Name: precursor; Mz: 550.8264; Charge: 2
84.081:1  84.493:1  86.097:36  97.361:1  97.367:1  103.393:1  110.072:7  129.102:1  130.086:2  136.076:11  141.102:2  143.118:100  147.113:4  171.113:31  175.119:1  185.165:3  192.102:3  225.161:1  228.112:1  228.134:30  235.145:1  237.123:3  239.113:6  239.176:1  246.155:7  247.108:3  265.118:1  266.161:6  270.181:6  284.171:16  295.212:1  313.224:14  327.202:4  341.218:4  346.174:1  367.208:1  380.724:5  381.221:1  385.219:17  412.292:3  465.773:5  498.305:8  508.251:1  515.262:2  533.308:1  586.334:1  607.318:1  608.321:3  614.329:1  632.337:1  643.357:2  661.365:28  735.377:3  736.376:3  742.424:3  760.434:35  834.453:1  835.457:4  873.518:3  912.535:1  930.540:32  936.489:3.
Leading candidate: GIGIVYITHK
Confidence: firm, 99%
Modified residues: none
Theoretical neutral mass: 1099.6390 Da
Matched intensity: 86%
From protein: Ribose/galactose/methyl galactoside import ATP-binding protein (Pden_1683, A1B2N6)
Residues: 200-209
Precursor neutral mass: 1099.638 Da
Residues whose order the peaks leave open: G1-I2
Fragment matches: imm K-NH3 84.081, imm L/I 86.097, imm H 110.072, y1-H2O 129.102, y1-NH3 130.086, imm Y 136.076, a2 143.118, y1 147.113, b2 171.113, b3 228.134, internal TH 239.113, y2-H2O 266.161, internal GIV 270.181, y2 284.171, a4 313.224, b4 341.218, y3-H2O 367.208, y6^2 380.724, y3 385.219, y8^2 465.773, y4 498.305, internal YITH 515.262, y5-H2O 643.357, y5 661.365, y6-H2O 742.424, y6 760.434, y7 873.518, y8-H2O 912.535, y8 930.540

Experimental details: Organism(s): Paracoccus denitrificans SD1. Enzyme: trypsin. How were the spectra acquired? On Orbitrap Exploris 480, using HCD.